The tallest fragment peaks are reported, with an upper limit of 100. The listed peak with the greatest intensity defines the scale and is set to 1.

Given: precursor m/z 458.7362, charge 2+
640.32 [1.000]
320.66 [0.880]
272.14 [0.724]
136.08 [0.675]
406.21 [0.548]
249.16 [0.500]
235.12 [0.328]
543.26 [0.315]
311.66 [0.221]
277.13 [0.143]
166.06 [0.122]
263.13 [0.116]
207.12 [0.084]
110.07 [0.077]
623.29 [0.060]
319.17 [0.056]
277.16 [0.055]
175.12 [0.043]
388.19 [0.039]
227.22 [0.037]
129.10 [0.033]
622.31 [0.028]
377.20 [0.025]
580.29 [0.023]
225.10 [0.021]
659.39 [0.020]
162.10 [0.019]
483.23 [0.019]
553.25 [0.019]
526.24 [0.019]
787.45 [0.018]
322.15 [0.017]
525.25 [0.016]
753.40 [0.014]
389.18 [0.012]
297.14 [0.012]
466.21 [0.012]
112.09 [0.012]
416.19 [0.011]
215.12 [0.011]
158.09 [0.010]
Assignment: YLPHSSGR 99%
Modified residues: none | Formula: C40H61N13O12 | Theoretical neutral mass: 915.4563 Da | Precursor mass error: +1.7 ppm | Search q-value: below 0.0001 | Protein match: Small ribosomal subunit protein uS7 (rps5, Q8JHH3) | Location: 48-55 | Taxon: Danio rerio | Observed mass: 915.458 Da | Residues whose order the peaks leave open: S6-G7
Identified fragments: 175.12 (y1), 319.17 (y3), 406.21 (y4), 543.26 (y5), 272.14 (y5 2+), 640.32 (y6), 320.66 (y6 2+), 753.40 (y7), 377.20 (y7 2+), 277.16 (b2), 158.09 (y1-NH3), 215.12 (y2-NH3), 388.19 (y4-H2O), 389.18 (y4-NH3), 525.25 (y5-H2O), 526.24 (y5-NH3), 263.13 (y5-H2O 2+), 622.31 (y6-H2O), 623.29 (y6-NH3), 311.66 (y6-H2O 2+), 580.29 (b5-H2O), 249.16 (a2), 207.12 (int PH-CO), 225.10 (int HS), 235.12 (int PH), 322.15 (int PHS), 466.21 (int PHSSG), 110.07 (imm H), 112.09 (imm R-NH3), 136.08 (imm Y)

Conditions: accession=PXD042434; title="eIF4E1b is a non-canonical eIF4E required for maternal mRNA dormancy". Sample species: Danio rerio. Digest: trypsin. Peptides were fragmented with HCD.